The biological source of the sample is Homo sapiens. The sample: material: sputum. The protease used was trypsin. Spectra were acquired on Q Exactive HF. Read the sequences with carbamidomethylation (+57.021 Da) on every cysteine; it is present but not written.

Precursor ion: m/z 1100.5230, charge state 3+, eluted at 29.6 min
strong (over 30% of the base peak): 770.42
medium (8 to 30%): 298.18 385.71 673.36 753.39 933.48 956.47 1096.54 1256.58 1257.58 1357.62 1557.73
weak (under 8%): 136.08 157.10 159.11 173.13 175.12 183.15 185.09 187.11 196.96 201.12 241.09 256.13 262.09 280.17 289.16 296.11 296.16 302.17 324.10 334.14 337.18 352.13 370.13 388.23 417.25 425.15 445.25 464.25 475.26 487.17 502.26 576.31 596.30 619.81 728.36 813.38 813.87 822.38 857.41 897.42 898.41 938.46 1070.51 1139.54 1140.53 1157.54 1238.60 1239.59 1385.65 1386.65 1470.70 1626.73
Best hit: SPIFGPEEVNSVEGNSVSITCYYPPTSVNR 0.99
Formula: C144H219N37O50S | Monoisotopic mass: 3298.5452 Da | Share of listed intensity explained: 89% | Taxon: Homo sapiens | Measured neutral mass: 3298.547 Da | Stretches of unproven order: S1-P2, P6-E7, V12-E13, G14-V17
Annotation: imm(Y) at 136.08, a2 at 157.10, SV-CO internal at 159.11, SI-CO internal at 173.13, y1 at 175.12, b2 at 185.09, SV internal at 187.11, SI internal at 201.12, TC internal at 262.09, b3-H2O at 280.17, y2 at 289.16, CY-CO internal at 296.11, PPT internal at 296.16, b3 at 298.18, SIT internal at 302.17, CY internal at 324.10, y6++ at 337.18, y7++ at 385.71, y3 at 388.23, a4 at 417.25, TCY internal at 425.15, b4 at 445.25, y4 at 475.26, CYY internal at 487.17, b5 at 502.26, y5 at 576.31, PPTSVN internal at 596.30, y6 at 673.36, b7 at 728.36, y7-NH3 at 753.39, y7 at 770.42, b8 at 857.41, y8 at 933.48, b9-H2O at 938.46, b9 at 956.47, b10 at 1070.51, y9 at 1096.54, b11-H2O at 1139.54, b11 at 1157.54, b12-H2O at 1238.60, b12-NH3 at 1239.59, y10 at 1256.58, y10 M+1 at 1257.58, y11 at 1357.62, b13 at 1385.65, b13 M+1 at 1386.65, y12 at 1470.70, y13 at 1557.73, b16-NH3 at 1626.73